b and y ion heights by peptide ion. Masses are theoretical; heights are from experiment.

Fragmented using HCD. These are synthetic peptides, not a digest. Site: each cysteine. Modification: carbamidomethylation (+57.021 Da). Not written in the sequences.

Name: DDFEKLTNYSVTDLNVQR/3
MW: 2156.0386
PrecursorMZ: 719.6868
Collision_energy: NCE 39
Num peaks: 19
175.119 62 y1+
231.061 18 b2+
303.178 14 y2+
378.130 16 b3+
402.246 17 y3+
423.227 5 y7++
507.172 10 b4+
516.289 44 y4+
563.756 4 b9++
629.373 91 y5+
635.267 5 b5+
744.400 51 y6+
748.351 14 b6+
845.448 100 y7+
849.399 7 b7+
944.516 30 y8+
963.442 17 b8+
1031.548 25 y9+
1409.702 6 y12+

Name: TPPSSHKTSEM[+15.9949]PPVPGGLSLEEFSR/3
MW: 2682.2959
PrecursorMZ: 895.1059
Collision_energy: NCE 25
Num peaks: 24
175.119 2 y1+
199.108 15 b2+
262.151 2 y2+
538.262 2 y4+
596.304 41 y11++
600.272 14 b11++
648.798 11 b12++
667.305 3 y5+
697.324 6 b13++
742.891 65 y14++
746.859 100 b14++
780.389 3 y6+
816.409 3 y15++
867.421 8 y7+
1037.526 3 y9+
1052.501 3 b10+
1094.548 4 y10+
1191.600 96 y11+
1194.579 4 y22++
1199.536 21 b11+
1243.105 15 y23++
1387.722 9 y13+
1484.774 8 y14+
1492.710 6 b14+

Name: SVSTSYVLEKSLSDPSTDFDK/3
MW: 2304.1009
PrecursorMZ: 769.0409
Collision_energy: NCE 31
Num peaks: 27
147.113 14 y1+
187.108 58 b2+
262.140 8 y2+
274.140 8 b3+
405.187 12 y7++
409.208 12 y3+
524.235 8 y4+
625.283 9 y5+
670.322 8 y12++
712.315 5 y6+
734.844 6 y13++
791.386 20 y14++
809.368 100 y7+
840.920 14 y15++
922.452 14 y16++
924.395 11 y8+
965.968 18 y17++
966.478 20 b9+
1011.427 28 y9+
1016.492 11 y18++
1060.007 58 y19++
1124.511 10 y10+
1181.605 4 b11+
1211.543 20 y11+
1339.638 11 y12+
1468.680 7 y13+
1581.764 6 y14+

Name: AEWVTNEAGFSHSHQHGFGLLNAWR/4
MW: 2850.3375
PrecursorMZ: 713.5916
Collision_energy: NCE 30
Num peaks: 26
175.119 14 y1+
201.087 34 b2+
330.185 3 y5++
387.166 32 b3+
546.278 14 y4+
585.812 21 y10++
650.987 11 y17+++
674.666 16 y18+++
717.680 11 y19+++
718.371 13 y12++
755.695 22 y20+++
761.887 15 y13++
789.377 100 y21+++
822.400 39 y22+++
829.468 18 y7+
830.416 21 y14++
873.932 26 y15++
884.427 20 y23+++
947.466 14 y16++
975.977 62 y17++
1011.496 57 y18++
1033.558 31 y9+
1076.017 20 y19++
1133.038 8 y20++
1170.617 22 y10+
1183.562 26 y21++

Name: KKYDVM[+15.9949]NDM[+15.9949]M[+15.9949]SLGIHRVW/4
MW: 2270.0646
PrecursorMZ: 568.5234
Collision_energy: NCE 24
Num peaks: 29
129.102 54 b2++
205.097 100 y1+
257.197 5 b2+
299.166 11 y4++
355.708 5 y5++
384.219 11 y6++
391.199 17 b6++
421.211 7 y10+++
435.516 6 b10+++
448.221 7 b7++
459.553 6 y11+++
464.526 10 b11+++
484.277 6 y8++
505.734 19 b8++
535.287 18 b4+
546.579 22 y13+++
557.795 18 y9++
579.252 11 b9++
579.602 22 y14+++
597.326 27 y4+
631.313 27 y10++
634.356 10 b5+
688.826 24 y11++
696.286 15 b11++
714.997 15 y17+++
745.848 41 y12++
767.431 30 y6+
781.338 12 b13++
819.365 6 y13++

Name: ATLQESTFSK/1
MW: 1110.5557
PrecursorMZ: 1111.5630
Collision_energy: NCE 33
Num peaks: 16
147.113 9 y1+
173.092 12 b2+
234.145 38 y2+
286.176 6 b3+
381.213 51 y3+
414.235 29 b4+
482.261 56 y4+
543.277 54 b5+
569.293 100 y5+
630.309 13 b6+
698.336 57 y6+
731.357 8 b7+
826.394 24 y7+
939.478 23 y8+
965.457 6 b9+
1040.526 8 y9+

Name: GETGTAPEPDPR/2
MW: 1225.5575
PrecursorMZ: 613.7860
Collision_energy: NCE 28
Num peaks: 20
175.119 2 y1+
187.071 9 b2+
272.172 100 y2+
288.119 5 b3+
345.140 2 b4+
355.677 4 y6++
391.196 1 y7++
446.188 4 b5+
484.251 9 y4+
517.225 10 b6+
520.754 2 y10++
613.294 3 y5+
614.278 2 b7+
710.347 88 y6+
743.321 2 b8+
781.384 20 y7+
882.432 8 y8+
939.453 12 y9+
955.400 3 b10+
1040.501 5 y10+

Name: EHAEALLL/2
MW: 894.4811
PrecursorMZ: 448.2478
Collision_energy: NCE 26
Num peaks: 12
132.102 42 y1+
245.186 19 y2+
267.109 4 b2+
269.616 1 b5++
326.158 2 b6++
338.146 4 b3+
358.270 1 y3+
382.701 1 b7++
467.188 4 b4+
538.226 30 b5+
651.310 100 b6+
764.394 32 b7+

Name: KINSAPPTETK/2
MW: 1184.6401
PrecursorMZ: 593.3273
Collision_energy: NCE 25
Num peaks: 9
147.113 18 y1+
242.186 12 b2+
248.160 59 y2+
377.203 19 y3+
514.298 25 b5+
672.356 100 y6+
938.494 46 b9+
944.468 84 y9+
1057.552 44 y10+

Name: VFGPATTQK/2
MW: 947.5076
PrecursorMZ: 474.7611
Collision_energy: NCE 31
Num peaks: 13
147.113 3 y1+
247.144 17 b2+
275.171 4 y2+
304.166 5 b3+
323.182 20 y6++
351.693 5 y7++
376.219 8 y3+
425.227 4 y8++
477.267 8 y4+
548.304 7 y5+
645.357 19 y6+
702.378 100 y7+
849.446 24 y8+

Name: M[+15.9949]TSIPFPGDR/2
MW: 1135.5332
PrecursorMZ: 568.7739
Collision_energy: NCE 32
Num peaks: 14
175.119 7 y1+
249.090 37 b2+
336.122 6 b3+
344.674 6 y6++
347.167 1 y3+
401.216 1 y7++
444.220 14 y4+
449.206 1 b4+
546.259 1 b5+
591.289 4 y5+
688.341 100 y6+
801.425 9 y7+
888.457 18 y8+
989.505 3 y9+